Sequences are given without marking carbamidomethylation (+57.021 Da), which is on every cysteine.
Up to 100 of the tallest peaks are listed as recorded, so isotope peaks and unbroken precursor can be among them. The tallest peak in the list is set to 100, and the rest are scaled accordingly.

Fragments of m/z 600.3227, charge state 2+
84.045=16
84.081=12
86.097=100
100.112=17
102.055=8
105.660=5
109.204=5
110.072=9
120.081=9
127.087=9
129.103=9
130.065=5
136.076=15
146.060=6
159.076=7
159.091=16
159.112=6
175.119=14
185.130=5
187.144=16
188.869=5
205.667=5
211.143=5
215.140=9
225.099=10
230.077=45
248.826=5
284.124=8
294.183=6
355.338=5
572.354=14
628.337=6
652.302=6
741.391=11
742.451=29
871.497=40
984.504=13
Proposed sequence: DNVEGLGQVLR
Probability: 0.99
Intensity explained: 52% | Measured neutral mass: 1198.631 Da
Fragment annotation: E-H2O immonium = 84.05 | L/I immonium = 86.10 | E immonium = 102.06 | y1 = 175.12 | b2 = 230.08 | y5 = 572.35 | y7 = 742.45 | y8 = 871.50

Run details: Sample organism: Pseudomonas aeruginosa BWHPSA046. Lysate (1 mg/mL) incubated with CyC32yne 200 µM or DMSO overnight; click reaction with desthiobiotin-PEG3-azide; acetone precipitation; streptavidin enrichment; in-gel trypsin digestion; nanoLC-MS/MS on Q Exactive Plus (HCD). Protease: trypsin. Spectra were acquired on Q Exactive Plus. Multiply charged fragments may be listed at their singly charged m/z, since the data were charge-deconvoluted.